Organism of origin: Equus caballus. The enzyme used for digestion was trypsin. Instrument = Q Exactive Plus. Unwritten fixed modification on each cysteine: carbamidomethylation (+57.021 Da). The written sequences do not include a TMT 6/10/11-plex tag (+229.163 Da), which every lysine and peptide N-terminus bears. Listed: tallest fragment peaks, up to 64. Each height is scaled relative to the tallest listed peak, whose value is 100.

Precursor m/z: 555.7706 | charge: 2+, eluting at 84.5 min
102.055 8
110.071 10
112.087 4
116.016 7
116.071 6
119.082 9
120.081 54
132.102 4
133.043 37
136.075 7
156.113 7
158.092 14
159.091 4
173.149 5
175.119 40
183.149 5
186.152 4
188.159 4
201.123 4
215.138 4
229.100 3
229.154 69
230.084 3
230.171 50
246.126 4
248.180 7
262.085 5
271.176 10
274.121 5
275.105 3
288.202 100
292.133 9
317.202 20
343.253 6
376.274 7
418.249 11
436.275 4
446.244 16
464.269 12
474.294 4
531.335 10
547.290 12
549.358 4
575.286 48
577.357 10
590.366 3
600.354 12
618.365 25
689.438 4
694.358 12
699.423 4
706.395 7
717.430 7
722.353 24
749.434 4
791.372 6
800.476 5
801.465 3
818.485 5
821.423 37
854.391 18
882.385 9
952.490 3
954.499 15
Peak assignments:
  132.102 y1
  229.154 y2
  317.202 b1
  446.244 b2
  575.286 b3
  722.353 b4
  882.385 b5
  418.249 a2
  547.290 a3
  694.358 a4
  854.391 a5
  102.055 Imm-E
  120.081 Imm-F
  133.043 Imm-C(cam)
  230.171 intact tag
Proposed peptide: SEEFCPL
Match confidence: near certain, 98%
Also possible: none in contention
Chemical formula: C46[13C]4H76N9[15N]O16S; Share of listed intensity explained: 45%; Bonds covered: 6 of 6; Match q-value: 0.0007; Protein: Fc gamma binding protein (FCGBP, A0A3Q2I7S8); Organism: Equus caballus; Neutral mass: 1109.527 Da; Cleavage: one end was not made by the enzyme